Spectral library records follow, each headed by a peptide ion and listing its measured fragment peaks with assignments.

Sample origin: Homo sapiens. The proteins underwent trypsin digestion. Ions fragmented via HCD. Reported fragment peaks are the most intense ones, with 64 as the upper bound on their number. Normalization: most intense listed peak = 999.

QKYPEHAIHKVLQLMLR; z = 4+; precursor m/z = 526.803
872.543 <19> "y7"
829.452 <17>
773.472 <29> "y6"
716.860 <16>
696.733 <12>
661.410 <40> "y11++"
660.390 <31> "y5"
651.844 <24>
629.295 <11> "b5-NH3"
625.891 <31> "y10++"
616.684 <60> "y15+++"
587.322 <16>
569.851 <27> "y9++ isotope"
569.352 <21> "y9++"
562.663 <63> "b14+++"
562.330 <55> "y14+++"
532.331 <36> "y4"
530.776 <24>
522.799 <999> "precursor-NH3++++ isotope"
522.549 <712> "precursor-NH3++++"
522.300 <181> "precursor-H2O++++"
518.536 <29>
518.294 <21>
518.050 <14>
487.296 <28> "y12+++ isotope"
486.958 <19> "y12+++"
481.243 <21>
476.934 <18>
438.904 <23>
419.246 <18> "y3"
419.199 <17> "b7-NH3++"
418.707 <14> "b7-H2O++"
383.682 <25> "b6-NH3++"
383.187 <25> "b6-H2O++"
240.135 <20> "b2-NH3"
239.150 <22> "b2-H2O"
199.181 <14>
129.103 <27>
120.081 <13> "b2-H2O++"
Probability: 0.99

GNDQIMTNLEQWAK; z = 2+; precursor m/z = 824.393
1234.612 <147>
1233.629 <323> "y10"
1120.542 <999> "y9"
1103.531 <132> "y9-NH3"
990.496 <177>
989.507 <596> "y8"
937.535 <138>
888.461 <305> "y7"
774.409 <171> "y6"
709.370 <155>
661.329 <83> "y5"
549.302 <67>
532.287 <219> "y4"
515.263 <191> "y4-NH3"
511.214 <160> "b5-NH3"
500.244 <82>
494.186 <182>
493.203 <82>
466.192 <217>
415.156 <212> "b4"
404.229 <345> "y3"
398.132 <182> "b4-NH3"
380.118 <258>
343.198 <72>
304.125 <221>
287.097 <406> "b3"
284.161 <66>
270.071 <147> "b3-NH3"
244.092 <360>
242.149 <70>
227.175 <170>
218.150 <179> "y2"
217.136 <81>
215.138 <178>
205.106 <62>
201.123 <60> "y2-NH3"
199.180 <87>
199.095 <130>
197.128 <84>
187.144 <371>
177.112 <237>
175.119 <226>
173.080 <166>
172.071 <321> "b2"
159.092 <85> "immonium W"
159.065 <195>
155.070 <965>
155.045 <77> "b2-NH3"
147.112 <247> "y1"
141.054 <291>
136.075 <80>
133.086 <856>
130.086 <70> "y1-NH3"
129.102 <467> "y1-H2O"
127.050 <131>
126.055 <61>
125.060 <184>
120.081 <544>
113.060 <66>
111.044 <222>
110.072 <178>
109.029 <158>
104.053 <82> "immonium M"
101.071 <238> "immonium Q"
Probability: 0.99

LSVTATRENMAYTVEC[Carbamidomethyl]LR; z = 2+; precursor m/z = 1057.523
1940.925 <88>
1697.779 <99> "y14-NH3 isotope"
1696.771 <77> "y14-NH3"
1667.804 <223> "b15 isotope"
1666.801 <186> "b15"
1638.808 <75> "a15"
1625.739 <135> "y13-NH3"
1538.762 <108> "b14 isotope"
1537.756 <94> "b14"
1509.768 <76> "a14"
1438.692 <87> "b13"
1420.681 <77> "b13-H2O"
1385.612 <206> "y11"
1337.650 <173> "b12"
1309.648 <82> "a12"
1256.569 <219> "y10"
1174.586 <169> "b11"
1142.532 <125> "y9"
1103.545 <72> "b10"
1075.551 <69> "a10"
1049.013 <999> "precursor-NH3++"
1048.514 <627> "precursor-H2O++"
1043.011 <114>
1042.515 <80>
1039.999 <99>
1035.507 <702>
1035.009 <77>
1029.535 <176>
1027.003 <97>
1012.511 <290>
1012.015 <159>
1011.494 <273> "y8"
972.507 <83> "b9"
940.453 <221> "y7"
908.432 <61>
858.466 <105> "b8"
857.402 <76> "y14++"
790.421 <82>
777.389 <182> "y6"
760.370 <76> "y6-NH3"
729.439 <302>
728.443 <117>
710.845 <68> "b13-H2O++"
676.343 <88> "y5"
577.276 <158> "y4"
560.249 <93> "y4-NH3"
519.309 <70>
448.232 <442> "y3"
431.206 <209> "y3-NH3"
383.228 <71> "b4-H2O"
290.079 <74> "int(EC[Carbamidomethyl])"
288.202 <110> "y2"
282.180 <87> "b3-H2O"
271.176 <132> "y2-NH3"
246.126 <68>
201.123 <178> "b2"
175.119 <548> "y1"
173.128 <69> "a2"
158.092 <90> "y1-NH3"
136.076 <111> "immonium Y"
133.043 <70> "immonium C(cam)"
129.102 <64>
112.087 <77> "immonium R-NH3"
110.071 <92>
Probability: 0.99

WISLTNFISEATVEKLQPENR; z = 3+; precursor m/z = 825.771
1662.886 <30>
1613.849 <30> "y14"
1502.749 <63>
1500.770 <163> "y13"
1414.712 <100>
1316.639 <82>
1315.631 <74>
1284.702 <80> "y11"
1214.648 <58>
1213.652 <33> "y10"
1186.596 <54>
1145.599 <64> "y20++ isotope"
1145.100 <41> "y20++"
1139.544 <33>
1112.601 <73> "y9"
1089.067 <954> "y19++ isotope"
1088.562 <645> "y19++"
1079.553 <66> "y19-H2O++"
1063.519 <70>
1045.052 <81> "y18++"
1013.541 <101> "y8"
988.506 <195> "y17++"
964.453 <208>
938.486 <156>
937.983 <32> "y16++"
884.495 <98> "y7"
881.463 <103>
880.964 <35> "y15++"
817.373 <216>
807.930 <128> "y14++ isotope"
807.423 <80> "y14++"
756.398 <106> "y6"
751.390 <136> "y13++ isotope"
750.887 <90> "y13++"
716.333 <72>
707.856 <36>
645.295 <82>
643.314 <135> "y5"
563.281 <34>
545.265 <36>
515.257 <385> "y4"
470.230 <35>
416.221 <75>
387.202 <82> "b3"
370.176 <30>
369.192 <33> "b3-H2O"
363.166 <32> "int(TNF)"
313.024 <31>
300.170 <209> "b2"
289.161 <86> "y2"
272.175 <999> "a2"
255.149 <255>
227.155 <72>
216.098 <35> "int(TN)"
201.123 <86> "int(IS)"
200.143 <105>
187.087 <68>
175.119 <71> "y1"
173.128 <115> "int(IS-CO)"
159.091 <204> "immonium W"
136.076 <72>
130.065 <62>
129.102 <76>
120.081 <150> "immonium F"
Probability: 0.99